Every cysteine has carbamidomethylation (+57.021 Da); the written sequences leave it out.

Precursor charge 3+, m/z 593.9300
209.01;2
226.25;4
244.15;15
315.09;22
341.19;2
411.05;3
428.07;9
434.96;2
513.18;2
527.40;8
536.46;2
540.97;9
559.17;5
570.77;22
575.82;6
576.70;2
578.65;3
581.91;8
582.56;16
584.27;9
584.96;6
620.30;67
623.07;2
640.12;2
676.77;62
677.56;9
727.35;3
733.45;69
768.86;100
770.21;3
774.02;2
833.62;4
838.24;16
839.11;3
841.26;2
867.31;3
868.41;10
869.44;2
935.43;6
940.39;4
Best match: NEALIVSCCGCFHGR
P(correct): 99%
Modifications: only the fixed ones
Molecular formula: C72H114N24O23S3
Error: +1.7 ppm
Cleavages seen: 7 of 14
Order taken from the database: C8-R15
Fragment annotation: y8++ at 527.40 | y9++ at 570.77 | y10++ at 620.30 | y11++ at 676.77 | y13++ at 768.86 | y14++ at 833.62 | b2 at 244.15 | b3 at 315.09 | b4 at 428.07 | b7 at 727.35 | y6 or y12++ at 733.45

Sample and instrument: organism=Oryza sativa. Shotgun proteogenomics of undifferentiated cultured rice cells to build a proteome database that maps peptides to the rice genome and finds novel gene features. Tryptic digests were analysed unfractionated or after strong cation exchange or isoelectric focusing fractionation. Sample details: material: undifferentiated cultured cells; extract: tryptic digest; fraction: IEF fraction 4. The digestion used trypsin. Recorded on LTQ Orbitrap. Fragments were measured at unit resolution, so match them within 0.5 m/z.